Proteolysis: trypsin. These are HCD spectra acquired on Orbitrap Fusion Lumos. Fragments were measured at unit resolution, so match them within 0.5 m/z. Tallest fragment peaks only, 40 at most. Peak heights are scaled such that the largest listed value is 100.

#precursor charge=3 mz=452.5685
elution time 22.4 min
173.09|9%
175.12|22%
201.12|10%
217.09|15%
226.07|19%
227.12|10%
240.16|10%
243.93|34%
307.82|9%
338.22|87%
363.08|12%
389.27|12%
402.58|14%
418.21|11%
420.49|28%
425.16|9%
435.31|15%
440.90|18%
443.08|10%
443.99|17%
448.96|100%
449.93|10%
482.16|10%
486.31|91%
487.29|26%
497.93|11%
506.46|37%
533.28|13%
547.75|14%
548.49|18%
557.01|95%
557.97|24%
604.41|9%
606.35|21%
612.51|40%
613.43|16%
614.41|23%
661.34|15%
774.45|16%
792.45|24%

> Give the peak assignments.
y1 = 175.12; b2-H2O = 226.07; y4^2 or b2 = 243.93; b6^2 or y5^2 = 307.82; y9^3 = 338.22; y3 = 389.27; y7^2 = 420.49; y8^2 = 448.96; y4 = 486.31; y4 13C = 487.29; y9^2 = 506.46; y10^2 = 557.01; y5 = 614.41

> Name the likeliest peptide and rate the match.
DQTDGPQKPLTR
Conf.: confident, 99%